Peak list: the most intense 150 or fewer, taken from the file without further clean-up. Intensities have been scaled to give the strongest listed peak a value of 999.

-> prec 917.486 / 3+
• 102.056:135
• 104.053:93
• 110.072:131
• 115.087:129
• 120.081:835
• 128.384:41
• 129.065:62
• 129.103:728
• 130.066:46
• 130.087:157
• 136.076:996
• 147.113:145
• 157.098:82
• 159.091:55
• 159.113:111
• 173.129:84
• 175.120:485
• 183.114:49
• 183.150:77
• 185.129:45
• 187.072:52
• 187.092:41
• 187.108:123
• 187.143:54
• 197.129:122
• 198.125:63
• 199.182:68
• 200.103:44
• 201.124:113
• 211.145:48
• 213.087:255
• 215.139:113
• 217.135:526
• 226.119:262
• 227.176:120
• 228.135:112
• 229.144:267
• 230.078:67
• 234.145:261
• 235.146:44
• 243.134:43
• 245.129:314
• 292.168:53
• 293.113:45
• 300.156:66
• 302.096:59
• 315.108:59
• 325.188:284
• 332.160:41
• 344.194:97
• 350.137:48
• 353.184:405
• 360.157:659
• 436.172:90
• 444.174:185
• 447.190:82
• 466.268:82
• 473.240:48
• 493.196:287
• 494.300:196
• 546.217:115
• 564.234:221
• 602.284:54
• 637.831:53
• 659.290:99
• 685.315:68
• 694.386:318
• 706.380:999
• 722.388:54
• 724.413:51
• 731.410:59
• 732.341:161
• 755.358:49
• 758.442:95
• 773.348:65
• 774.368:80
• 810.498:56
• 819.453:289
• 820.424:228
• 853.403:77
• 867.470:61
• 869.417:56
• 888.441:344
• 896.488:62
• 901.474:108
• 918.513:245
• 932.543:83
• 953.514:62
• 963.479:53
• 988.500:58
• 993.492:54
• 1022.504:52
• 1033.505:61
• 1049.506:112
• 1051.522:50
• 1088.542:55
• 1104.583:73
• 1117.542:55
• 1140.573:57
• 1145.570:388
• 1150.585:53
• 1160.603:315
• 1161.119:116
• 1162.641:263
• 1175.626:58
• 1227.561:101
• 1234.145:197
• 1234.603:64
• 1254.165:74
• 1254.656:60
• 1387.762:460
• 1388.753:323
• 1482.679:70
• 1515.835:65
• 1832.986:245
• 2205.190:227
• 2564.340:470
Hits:
- VSPFDGEINLYKPQMVLLPDFLSK | firm
Molecular formula: C129H200N28O36S | Calculated mass: 2749.4401 Da | Matched intensity: 46% | Bonds covered: 15 of 23 | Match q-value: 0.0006 | Species: Trypanosoma brucei | Order not shown by the fragments: V1-S2, G6-I8, L10-Y11, P13-Q14, M15-V16, P19-D20, F21-L22
Assigned peaks:
147.113: y1
234.145: y2
494.300: y4
706.380: y6
819.453: y7
932.543: y8
1162.641: y10
1387.762: y12
694.386: y12++
1515.835: y13
758.442: y13++
896.488: y15++
953.514: y16++
2205.190: y19
1160.603: y20++
1234.145: y21++
2564.340: y22
187.108: b2
129.103: y1-H2O
130.087: y1-NH3
159.113: a2
300.156: GEI internal
302.096: DGE internal
332.160: SPF internal
360.157: PFD internal
473.240: LPDF internal
546.217: PFDGE internal
102.056: E immonium
104.053: M immonium
120.081: F immonium
136.076: Y immonium
235.146: y2 isotope

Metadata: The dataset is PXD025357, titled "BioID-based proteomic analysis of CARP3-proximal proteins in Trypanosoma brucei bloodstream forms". The sample originates from Trypanosoma brucei. Recorded for this sample: material: cells; time: bloodstream form. The peptides come from proteins digested with trypsin. The instrument in this experiment was Q Exactive. Fragment m/z values are singly charged equivalents where a charge could be assigned, and as recorded otherwise.